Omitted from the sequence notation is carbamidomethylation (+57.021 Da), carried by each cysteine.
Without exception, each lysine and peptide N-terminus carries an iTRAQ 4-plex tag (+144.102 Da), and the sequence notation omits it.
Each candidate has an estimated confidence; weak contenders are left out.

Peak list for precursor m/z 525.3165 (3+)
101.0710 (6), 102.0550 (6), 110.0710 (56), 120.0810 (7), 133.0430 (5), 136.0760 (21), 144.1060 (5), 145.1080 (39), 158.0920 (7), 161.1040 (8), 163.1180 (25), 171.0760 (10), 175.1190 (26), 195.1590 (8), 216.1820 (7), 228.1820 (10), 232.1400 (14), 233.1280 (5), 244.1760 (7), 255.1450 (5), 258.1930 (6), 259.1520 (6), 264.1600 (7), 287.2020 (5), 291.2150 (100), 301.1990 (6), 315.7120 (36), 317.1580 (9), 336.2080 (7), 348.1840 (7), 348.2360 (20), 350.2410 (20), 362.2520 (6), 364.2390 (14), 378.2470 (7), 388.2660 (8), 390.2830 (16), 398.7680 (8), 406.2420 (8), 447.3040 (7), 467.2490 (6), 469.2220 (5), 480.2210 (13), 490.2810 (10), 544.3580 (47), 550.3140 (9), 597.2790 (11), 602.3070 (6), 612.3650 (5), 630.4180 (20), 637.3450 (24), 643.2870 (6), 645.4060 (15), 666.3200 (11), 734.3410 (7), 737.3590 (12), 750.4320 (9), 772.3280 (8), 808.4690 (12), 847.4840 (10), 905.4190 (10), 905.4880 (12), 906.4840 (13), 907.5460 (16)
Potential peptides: {"KVGGPPLSCVK": 0.90}
Theoretical neutral mass: 1572.9387 Da
Error: -7.0 ppm
Backbone bonds with an ion: 8 of 10
Species: Mus musculus
Measured neutral mass: 1572.928 Da
Fragment annotation:
291.22 → y1
390.28 → y2
550.31 → y3
637.35 → y4
750.43 → y5
847.48 → y6
287.20 → b3^2
630.42 → b4
315.71 → b4^2
364.24 → b5^2
133.04 → Imm-C(cam)
145.11 → intact tag

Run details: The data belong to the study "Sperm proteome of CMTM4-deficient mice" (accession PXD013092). The sample derives from Mus musculus. Conditions of this sample: material: sperm; itraq mix: Cmtm4 knockout and wild type. Protease for the digest: trypsin. For these measurements the instrument was Q Exactive.